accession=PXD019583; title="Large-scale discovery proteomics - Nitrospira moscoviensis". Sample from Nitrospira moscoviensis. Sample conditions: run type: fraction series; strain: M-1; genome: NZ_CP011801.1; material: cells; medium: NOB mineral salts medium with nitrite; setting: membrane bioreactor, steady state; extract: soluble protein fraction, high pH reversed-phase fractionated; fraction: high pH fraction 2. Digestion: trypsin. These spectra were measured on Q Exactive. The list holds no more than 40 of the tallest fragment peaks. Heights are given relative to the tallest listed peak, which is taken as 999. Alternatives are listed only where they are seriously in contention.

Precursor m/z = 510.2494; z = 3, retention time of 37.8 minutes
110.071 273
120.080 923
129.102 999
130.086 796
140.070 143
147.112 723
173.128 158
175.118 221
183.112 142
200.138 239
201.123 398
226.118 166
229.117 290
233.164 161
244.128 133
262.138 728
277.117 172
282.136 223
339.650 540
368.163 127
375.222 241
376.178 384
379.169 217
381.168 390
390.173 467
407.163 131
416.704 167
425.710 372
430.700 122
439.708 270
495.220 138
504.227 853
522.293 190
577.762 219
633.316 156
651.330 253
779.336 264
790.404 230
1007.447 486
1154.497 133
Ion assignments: 147.112 (y1 +K), 262.138 (y2 +D), 375.222 (y3 +L), 522.293 (y4 +F), 651.330 (y5 +E), 407.163 (b4), 282.136 (b5 2+ +R), 339.650 (b6 2+ +D), 779.336 (b7 +T), 390.173 (b7 2+), 439.708 (b8 2+ +V), 1007.447 (b9 +E), 504.227 (b9 2+), 577.762 (b10 2+ +F), 129.102 (y1-H2O), 130.086 (y1-NH3), 244.128 (y2-H2O), 633.316 (y5-H2O), 381.168 (b7-H2O 2+), 430.700 (b8-H2O 2+), 495.220 (b9-H2O 2+), 379.169 (a4), 173.128 (internal TV-CO), 183.112 (internal TV-H2O), 201.123 (internal TV), 229.117 (internal VE), 277.117 (internal EF), 110.071 (H immonium), 120.080 (F immonium)
Shortlist:
1. (pyro)-QTGHRDTVEFLDK, very strong
Mods: cyclisation to pyroglutamate on the N-terminus | Molecular formula: C66H101N19O23 | Calculated mass: 1527.7318 Da | Error: -3.5 ppm | Taxon: Nitrospira moscoviensis | Measured neutral mass: 1527.726 Da | Order taken from the database: Q1-H4